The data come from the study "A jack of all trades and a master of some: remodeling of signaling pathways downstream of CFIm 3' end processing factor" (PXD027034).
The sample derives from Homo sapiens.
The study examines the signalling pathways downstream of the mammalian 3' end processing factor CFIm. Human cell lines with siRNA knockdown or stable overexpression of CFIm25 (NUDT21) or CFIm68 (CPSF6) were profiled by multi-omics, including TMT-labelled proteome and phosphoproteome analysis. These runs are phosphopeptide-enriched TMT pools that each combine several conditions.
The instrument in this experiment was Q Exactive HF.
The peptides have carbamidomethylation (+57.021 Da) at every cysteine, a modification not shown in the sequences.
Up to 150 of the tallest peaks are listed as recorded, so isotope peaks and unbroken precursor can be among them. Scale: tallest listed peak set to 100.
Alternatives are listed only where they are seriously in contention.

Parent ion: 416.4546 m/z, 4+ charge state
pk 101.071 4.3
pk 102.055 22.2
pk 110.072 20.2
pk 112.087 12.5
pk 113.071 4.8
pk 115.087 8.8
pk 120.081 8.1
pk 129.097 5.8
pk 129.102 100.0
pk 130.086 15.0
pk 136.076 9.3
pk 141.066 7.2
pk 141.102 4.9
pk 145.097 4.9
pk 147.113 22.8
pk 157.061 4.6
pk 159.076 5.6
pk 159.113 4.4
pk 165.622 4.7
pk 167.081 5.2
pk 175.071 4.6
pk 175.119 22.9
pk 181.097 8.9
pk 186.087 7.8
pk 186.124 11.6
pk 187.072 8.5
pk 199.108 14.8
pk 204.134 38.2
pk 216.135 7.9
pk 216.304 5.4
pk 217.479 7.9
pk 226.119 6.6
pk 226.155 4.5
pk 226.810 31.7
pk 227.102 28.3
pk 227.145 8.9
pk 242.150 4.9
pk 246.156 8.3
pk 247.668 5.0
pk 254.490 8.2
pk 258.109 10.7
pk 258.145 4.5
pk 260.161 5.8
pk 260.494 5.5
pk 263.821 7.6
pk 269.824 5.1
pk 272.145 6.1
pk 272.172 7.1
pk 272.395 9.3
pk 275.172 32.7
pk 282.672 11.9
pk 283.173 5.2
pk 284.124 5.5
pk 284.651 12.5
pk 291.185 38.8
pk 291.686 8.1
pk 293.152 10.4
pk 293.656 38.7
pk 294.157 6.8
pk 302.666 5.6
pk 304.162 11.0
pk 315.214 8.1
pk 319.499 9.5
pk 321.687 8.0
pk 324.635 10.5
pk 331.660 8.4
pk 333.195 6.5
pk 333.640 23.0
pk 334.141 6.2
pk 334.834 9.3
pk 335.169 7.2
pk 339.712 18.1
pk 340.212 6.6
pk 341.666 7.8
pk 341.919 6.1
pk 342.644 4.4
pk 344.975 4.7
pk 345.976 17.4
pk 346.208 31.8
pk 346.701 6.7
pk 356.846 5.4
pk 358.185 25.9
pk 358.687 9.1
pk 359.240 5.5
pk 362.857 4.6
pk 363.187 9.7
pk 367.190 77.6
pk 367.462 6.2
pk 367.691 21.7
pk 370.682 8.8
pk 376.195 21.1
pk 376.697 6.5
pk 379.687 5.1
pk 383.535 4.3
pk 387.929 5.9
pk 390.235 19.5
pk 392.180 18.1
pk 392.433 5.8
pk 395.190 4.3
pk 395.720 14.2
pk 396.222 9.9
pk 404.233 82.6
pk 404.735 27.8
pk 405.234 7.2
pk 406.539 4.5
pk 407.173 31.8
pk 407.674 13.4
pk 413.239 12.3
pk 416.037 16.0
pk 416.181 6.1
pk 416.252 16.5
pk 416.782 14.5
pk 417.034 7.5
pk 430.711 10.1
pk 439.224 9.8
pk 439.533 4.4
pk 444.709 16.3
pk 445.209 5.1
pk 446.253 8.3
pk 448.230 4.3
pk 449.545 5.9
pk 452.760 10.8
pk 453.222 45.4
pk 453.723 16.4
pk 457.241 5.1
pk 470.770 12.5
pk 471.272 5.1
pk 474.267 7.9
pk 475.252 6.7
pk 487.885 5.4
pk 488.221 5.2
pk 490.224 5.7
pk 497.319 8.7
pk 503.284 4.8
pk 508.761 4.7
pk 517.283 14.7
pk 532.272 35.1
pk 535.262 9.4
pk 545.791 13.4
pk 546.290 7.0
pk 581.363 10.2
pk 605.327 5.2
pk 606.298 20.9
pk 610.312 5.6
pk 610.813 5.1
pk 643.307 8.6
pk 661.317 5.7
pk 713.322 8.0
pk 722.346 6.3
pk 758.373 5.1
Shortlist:
  RRKAS[+79.9663]PEPEGEAAGK - firm
Chemical formula: C65H112N23O26P
Share of listed intensity explained: 41%
Bond coverage: 8 of 14
Source protein: Interferon regulatory factor 2-binding protein 1 (IRF2BP1, Q8IU81)
Position in protein: 380-394
Species: Homo sapiens
Residues the ladder does not order: R1-E7
Peak identities: 102.055 Imm-E; 112.087 Imm-R-NH3; 129.102 y(1)-H2O; 130.086 y(1)-NH3; 147.113 y(1); 186.124 y(2)-H2O; 204.134 y(2); 247.668 b(4)-H2O(2+); 258.109 int(GEA); 258.145 y(3)-NH3; 275.172 y(3); 284.124 int(PEG); 291.185 b(5)-H3PO4(2+); 291.686 b(5)-H3PO4(2+) isotope; 331.660 b(5)-NH3(2+); 334.834 b(8)(3+); 335.169 b(8)(3+) isotope; 339.712 b(6)-H3PO4(2+); 340.212 b(6)-H3PO4(2+) isotope; 346.208 y(4); 370.682 y(8)-H2O(2+); 379.687 y(8)(2+); 404.233 b(7)-H3PO4(2+); 404.735 b(7)-H3PO4(2+) isotope; 405.234 b(7)-H3PO4(2+) 2nd isotope; 444.709 b(7)-NH3(2+); 445.209 b(7)-NH3(2+) isotope; 452.760 b(8)-H3PO4(2+); 453.222 b(7)(2+); 453.723 b(7)(2+) isotope; 457.241 y(5)-H2O; 475.252 y(5); 517.283 b(9)-H3PO4(2+); 532.272 y(6); 545.791 b(10)-H3PO4(2+); 546.290 b(10)-H3PO4(2+) isotope; 581.363 b(5)-H3PO4; 610.312 b(11)-H3PO4(2+); 610.813 b(11)-H3PO4(2+) isotope; 643.307 y(7)-H2O; 661.317 y(7); 758.373 y(8)